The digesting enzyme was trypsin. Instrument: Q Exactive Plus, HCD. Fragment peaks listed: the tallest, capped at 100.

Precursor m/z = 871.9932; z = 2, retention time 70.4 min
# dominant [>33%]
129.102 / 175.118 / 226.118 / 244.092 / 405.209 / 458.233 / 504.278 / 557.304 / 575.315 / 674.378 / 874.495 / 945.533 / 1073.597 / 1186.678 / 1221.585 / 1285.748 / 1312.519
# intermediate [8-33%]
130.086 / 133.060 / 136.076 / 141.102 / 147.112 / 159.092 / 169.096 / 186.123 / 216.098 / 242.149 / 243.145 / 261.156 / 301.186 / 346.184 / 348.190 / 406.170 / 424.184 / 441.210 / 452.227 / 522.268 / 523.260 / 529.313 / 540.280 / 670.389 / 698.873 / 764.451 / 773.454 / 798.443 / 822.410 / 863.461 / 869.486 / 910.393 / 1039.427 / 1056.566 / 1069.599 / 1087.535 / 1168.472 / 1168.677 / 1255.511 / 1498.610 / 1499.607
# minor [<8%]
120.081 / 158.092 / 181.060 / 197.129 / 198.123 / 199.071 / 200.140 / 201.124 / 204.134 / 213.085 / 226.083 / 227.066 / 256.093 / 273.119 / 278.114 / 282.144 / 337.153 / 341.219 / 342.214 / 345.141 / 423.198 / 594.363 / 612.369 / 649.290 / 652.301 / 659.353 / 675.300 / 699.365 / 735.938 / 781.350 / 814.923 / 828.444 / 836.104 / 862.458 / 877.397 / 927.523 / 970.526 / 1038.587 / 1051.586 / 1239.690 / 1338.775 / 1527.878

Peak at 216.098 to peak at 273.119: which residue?
With a residue mass of 57.021, glycine (G) matches the gap of 57.021.

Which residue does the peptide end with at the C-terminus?
Lysine [K].

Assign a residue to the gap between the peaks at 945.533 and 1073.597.
The gap is 128.064, which matches glutamine (Q), residue mass 128.059.

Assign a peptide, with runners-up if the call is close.
SQGK(cam)VLQATVVAVGSGGK
Estimated probability: 0.90

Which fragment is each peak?
405.209 y5
1186.678 y13
557.304 b5
575.315 y7
945.533 y11
1285.748 y14
1073.597 y12
504.278 y6
874.495 y10
129.102 y1-H2O
458.233 b4
674.378 y8
773.454 y9
670.389 b6
216.098 b2
764.451 y16++
798.443 b7
243.145 y3-H2O
261.156 y3
186.123 y2-H2O
147.112 y1
529.313 a5
540.280 b5-NH3
869.486 b8
1168.677 b11
130.086 y1-NH3
242.149 LQ internal
441.210 b4-NH3
1056.566 y12-NH3
1069.599 b10
348.190 y4
735.938 y15++
204.134 y2
341.219 VLQ internal
342.214 GK(cam)V internal
199.071 b2-NH3
1527.878 y16
970.526 b9
256.093 b3-NH3
273.119 b3
927.523 y11-H2O
201.124 TV internal
1051.586 b10-H2O
1239.690 b12
1338.775 b13

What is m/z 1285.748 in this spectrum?
The signal at m/z 1285.748 is annotated y14: the last 14 residues (VLQATVVAVGSGGK), charge 1+.